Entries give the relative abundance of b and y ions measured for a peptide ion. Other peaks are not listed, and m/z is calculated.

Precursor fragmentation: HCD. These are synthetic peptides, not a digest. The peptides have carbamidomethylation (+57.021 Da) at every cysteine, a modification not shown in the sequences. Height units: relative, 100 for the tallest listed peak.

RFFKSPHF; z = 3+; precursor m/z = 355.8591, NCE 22
166.086	49 [y_1]
244.119	8 [y_4++]
290.174	4 [b_4++]
303.145	40 [y_2]
304.177	19 [b_2]
308.166	4 [y_5++]
333.690	18 [b_5++]
382.216	8 [b_6++]
400.198	20 [y_3]
450.746	77 [b_7++]
451.245	100 [b_3]
487.230	26 [y_4]
579.340	19 [b_4]
615.325	8 [y_5]
666.372	4 [b_5]

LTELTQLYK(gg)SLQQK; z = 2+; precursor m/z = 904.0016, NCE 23
147.113	8 [y_1]
215.139	8 [b_2]
275.171	22 [y_2]
344.182	22 [b_3]
403.230	32 [y_3]
457.266	21 [b_4]
516.314	13 [y_4]
558.313	16 [b_5]
603.346	58 [y_5]
675.872	12 [y_10++]
686.372	27 [b_6]
732.414	30 [y_11++]
796.936	40 [y_12++]
799.456	43 [b_7]
830.949	17 [b_13++]
845.484	61 [y_6]
847.460	37 [y_13++]
962.519	22 [b_8]
1008.547	100 [y_7]
1121.631	54 [y_8]
1204.657	41 [b_9]
1249.690	48 [y_9]
1291.689	7 [b_10]
1350.738	48 [y_10]
1404.773	18 [b_11]
1463.822	9 [y_11]
1532.832	16 [b_12]
1660.891	7 [b_13]

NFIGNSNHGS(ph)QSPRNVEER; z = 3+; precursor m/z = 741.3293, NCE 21
175.119	6 [y_1]
262.119	34 [b_2]
304.162	26 [y_2]
375.203	25 [b_3]
450.238	13 [y_7++]
493.754	5 [y_8++]
557.784	18 [y_9++]
669.794	13 [y_11++]
738.323	10 [y_12++]
795.344	9 [y_13++]
838.860	8 [y_14++]
884.401	7 [b_8]
895.882	17 [y_15++]
924.393	100 [y_16++]
959.913	38 [b_17++]
980.935	44 [y_17++]
1024.435	5 [b_18++]

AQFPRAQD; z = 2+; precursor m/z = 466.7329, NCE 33
134.045	2 [y_1]
200.103	52 [b_2]
293.651	2 [y_5++]
347.171	3 [b_3]
367.185	2 [y_6++]
489.242	5 [y_4]
586.294	86 [y_5]
600.325	8 [b_5]
733.363	100 [y_6]
861.421	2 [y_7]

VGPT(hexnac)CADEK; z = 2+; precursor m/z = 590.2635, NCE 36
147.113	16 [y_1]
157.097	17 [b_2]
254.150	4 [b_3]
276.155	62 [y_2]
391.182	38 [y_3]
462.219	58 [y_4]
558.277	16 [b_4]
622.250	100 [y_5]

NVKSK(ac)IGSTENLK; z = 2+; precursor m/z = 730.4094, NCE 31
147.113	11 [y_1]
214.119	23 [b_2]
260.197	13 [y_2]
342.214	4 [b_3]
374.240	13 [y_3]
429.246	11 [b_4]
503.282	7 [y_4]
599.351	16 [b_5]
604.330	7 [y_5]
623.854	100 [y_11++]
657.357	3 [b_12++]
673.388	13 [y_12++]
691.362	9 [y_6]
712.435	22 [b_6]
748.384	63 [y_7]
769.457	6 [b_7]
861.468	47 [y_8]
1031.573	27 [y_9]
1086.579	2 [b_10]
1118.605	91 [y_10]
1200.622	9 [b_11]
1246.700	38 [y_11]

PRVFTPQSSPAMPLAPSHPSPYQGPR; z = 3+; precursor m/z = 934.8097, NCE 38
175.119	7 [y_1]
254.161	7 [b_2]
272.172	5 [y_2]
329.193	6 [y_3]
349.703	3 [b_6++]
359.188	2 [y_6++]
413.732	6 [b_7++]
457.252	6 [y_4]
500.298	4 [b_4]
500.764	3 [b_9++]
519.759	5 [y_9++]
549.291	3 [b_10++]
584.809	6 [b_11++]
601.346	17 [b_5]
620.315	2 [y_5]
717.368	18 [y_6]
804.400	11 [y_7]
826.457	8 [b_7]
901.453	100 [y_8]
913.489	2 [b_8]
1000.521	11 [b_9]
1038.512	9 [y_9]
1125.544	8 [y_10]
1168.611	13 [b_11]
1222.596	36 [y_11]
1225.600	3 [y_23++]
1293.633	9 [y_12]
1299.651	11 [b_12]
1406.718	3 [y_13]
1503.770	11 [y_14]

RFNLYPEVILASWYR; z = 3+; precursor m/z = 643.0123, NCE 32
175.119	8 [y_1]
338.182	7 [y_2]
347.687	6 [b_5++]
396.214	4 [b_6++]
418.220	5 [b_3]
460.735	8 [b_7++]
510.269	12 [b_8++]
524.262	14 [y_3]
531.304	28 [b_4]
566.811	4 [b_9++]
611.294	57 [y_4]
617.335	2 [y_10++]
682.331	100 [y_5]
694.367	70 [b_5]
795.415	83 [y_6]
908.499	40 [y_7]
920.462	87 [b_7]
1007.567	14 [y_8]
1019.531	73 [b_8]
1132.615	31 [b_9]
1136.610	5 [y_9]
1233.663	10 [y_10]

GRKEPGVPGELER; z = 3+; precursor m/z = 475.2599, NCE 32
175.119	15 [y_1]
214.130	2 [b_2]
284.664	3 [b_5++]
304.162	2 [y_2]
313.174	8 [b_6++]
342.225	3 [b_3]
350.685	100 [y_6++]
362.709	28 [b_7++]
400.219	2 [y_7++]
411.235	1 [b_8++]
417.246	9 [y_3]
428.730	5 [y_8++]
471.267	11 [b_4]
546.288	11 [y_4]
568.320	2 [b_5]
603.310	54 [y_5]
625.342	18 [b_6]
700.362	90 [y_6]
724.410	34 [b_7]
856.452	2 [y_8]

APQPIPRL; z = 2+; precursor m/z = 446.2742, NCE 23
169.097	11 [b_2]
288.203	1 [y_2]
297.156	13 [b_3]
298.200	1 [y_5++]
362.229	4 [y_6++]
385.256	16 [y_3]
410.756	48 [y_7++]
498.340	2 [y_4]
507.293	2 [b_5]
595.393	100 [y_5]
723.451	17 [y_6]

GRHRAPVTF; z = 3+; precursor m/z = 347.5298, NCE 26
166.086	73 [y_1]
214.130	3 [b_2]
254.149	4 [b_4++]
267.134	17 [y_2]
289.667	10 [b_5++]
338.194	9 [b_6++]
387.728	100 [b_7++]
438.252	86 [b_8++]

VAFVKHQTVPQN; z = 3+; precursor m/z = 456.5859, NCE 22
133.061	99 [y_1]
171.113	19 [b_2]
261.119	2 [y_2]
318.181	6 [b_3]
358.172	12 [y_3]
456.259	28 [b_8++]
505.793	68 [b_9++]
554.319	16 [b_10++]
599.322	14 [y_10++]
618.348	100 [b_11++]
634.841	7 [y_11++]
911.510	7 [b_8]
1010.578	18 [b_9]

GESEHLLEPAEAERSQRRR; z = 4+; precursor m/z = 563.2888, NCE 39
175.119	100 [y_1]
187.071	37 [b_2]
274.103	11 [b_3]
286.842	8 [y_6+++]
331.220	5 [y_2]
351.710	3 [y_5++]
353.536	12 [y_8+++]
429.760	4 [y_6++]
452.580	74 [y_11+++]
494.281	4 [y_7++]
495.594	13 [y_12+++]
529.800	4 [y_8++]
533.289	42 [y_13+++]
540.205	23 [b_5]
570.983	30 [y_14+++]
594.321	7 [y_9++]
616.670	15 [y_15+++]
629.840	8 [y_10++]
653.289	12 [b_6]
678.366	56 [y_11++]
688.695	5 [y_17+++]
742.887	16 [y_12++]
766.373	8 [b_7]
799.430	20 [y_13++]
855.972	10 [y_14++]
895.416	9 [b_8]

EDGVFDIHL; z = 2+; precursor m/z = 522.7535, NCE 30
245.077	8 [b_2]
269.161	47 [y_2]
302.098	14 [b_3]
322.674	5 [y_5++]
382.245	28 [y_3]
401.167	3 [b_4]
497.272	30 [y_4]
644.340	100 [y_5]
743.409	4 [y_6]
800.430	17 [y_7]
915.457	6 [y_8]